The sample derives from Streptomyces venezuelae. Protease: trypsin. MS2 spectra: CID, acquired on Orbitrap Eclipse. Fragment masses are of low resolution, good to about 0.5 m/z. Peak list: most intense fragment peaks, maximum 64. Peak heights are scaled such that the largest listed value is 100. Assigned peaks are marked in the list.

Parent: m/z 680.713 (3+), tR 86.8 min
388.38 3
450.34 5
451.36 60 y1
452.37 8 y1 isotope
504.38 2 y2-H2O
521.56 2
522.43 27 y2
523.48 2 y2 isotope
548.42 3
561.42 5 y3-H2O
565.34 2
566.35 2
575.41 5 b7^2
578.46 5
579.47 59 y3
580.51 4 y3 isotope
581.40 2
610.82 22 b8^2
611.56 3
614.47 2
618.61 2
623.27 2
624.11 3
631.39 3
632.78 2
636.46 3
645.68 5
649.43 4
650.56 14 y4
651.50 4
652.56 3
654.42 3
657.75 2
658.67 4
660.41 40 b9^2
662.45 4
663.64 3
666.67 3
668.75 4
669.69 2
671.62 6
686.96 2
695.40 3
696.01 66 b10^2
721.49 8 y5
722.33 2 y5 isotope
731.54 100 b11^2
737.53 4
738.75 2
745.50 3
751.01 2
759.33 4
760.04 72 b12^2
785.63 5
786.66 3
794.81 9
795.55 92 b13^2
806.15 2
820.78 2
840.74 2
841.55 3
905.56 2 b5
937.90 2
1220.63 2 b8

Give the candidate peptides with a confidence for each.
[TMTpro]-VESWVDEAVAAGAK[TMTpro]
Match probability: 99%

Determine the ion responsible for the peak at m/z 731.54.
At m/z 731.54: b11^2, corresponding to the first 11 residues (VESWVDEAVAA), charge 2+.

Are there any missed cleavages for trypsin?
No missed sites.

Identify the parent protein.
Aldehyde dehydrogenase (DEJ46_10850, A0A5P2ANV9), residues 338 to 351.